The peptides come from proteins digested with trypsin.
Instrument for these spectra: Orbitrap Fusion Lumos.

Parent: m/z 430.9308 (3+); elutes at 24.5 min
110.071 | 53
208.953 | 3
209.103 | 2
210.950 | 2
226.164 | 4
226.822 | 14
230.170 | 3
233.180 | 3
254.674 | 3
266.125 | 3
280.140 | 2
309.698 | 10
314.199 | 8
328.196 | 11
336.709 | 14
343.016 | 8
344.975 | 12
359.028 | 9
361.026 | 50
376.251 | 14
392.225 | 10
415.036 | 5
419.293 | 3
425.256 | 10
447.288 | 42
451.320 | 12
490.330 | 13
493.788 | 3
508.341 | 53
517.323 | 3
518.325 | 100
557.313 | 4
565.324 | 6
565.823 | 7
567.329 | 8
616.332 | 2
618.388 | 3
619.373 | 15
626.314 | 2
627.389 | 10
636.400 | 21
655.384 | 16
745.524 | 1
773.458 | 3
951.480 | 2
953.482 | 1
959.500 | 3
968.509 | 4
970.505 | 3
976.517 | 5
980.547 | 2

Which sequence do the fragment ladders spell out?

Converting the precursor at m/z 430.9308 (3+) to neutral mass gives 1289.771 Da.

The y ions, taken from the C-terminus, build up from water plus a proton (19.018):
y1 451.320: +432.302 = K(+304.21)
y2 508.341: +57.021 = G
y3 636.400: +128.059 = Q
y4 773.458: +137.058 = H
The whole peptide (MH+) lies 517.32 above the last y ion, matching possibly G + R, or N + V, after taking off the terminal +304.21 (order not shown)

The b-ion series, read from the N-terminus, with a start of 1.007 (one proton):
b1 376.251: +375.244 = A with the terminal +304.21
b2 447.288: +71.037 = A
b3 518.325: +71.037 = A
b4 655.384: +137.059 = H
Going from the last b ion to the whole peptide (MH+ minus water): 617.38 = a stretch of undetermined residues

[+304.2071]-AAAHQGK[+304.2071] is the matched peptide, and its calculated mass is 1289.770 Da.

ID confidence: almost certain
Marked peaks:
immonium H: 110.071
internal-AH: 209.103
y1^2+: 226.164
y2^2+: 254.674
internal-HQ: 266.125
internal-AAH: 280.140
b4^2+: 328.196
b1: 376.251
b5^2+: 392.225
a2: 419.293
precursor-NH3^3+: 425.256
b2: 447.288
y1: 451.320
a3: 490.330
y2: 508.341
b3: 518.325
y3-H2O: 618.388
y3-NH3: 619.373
a4: 627.389
y3: 636.400
b4: 655.384
y4: 773.458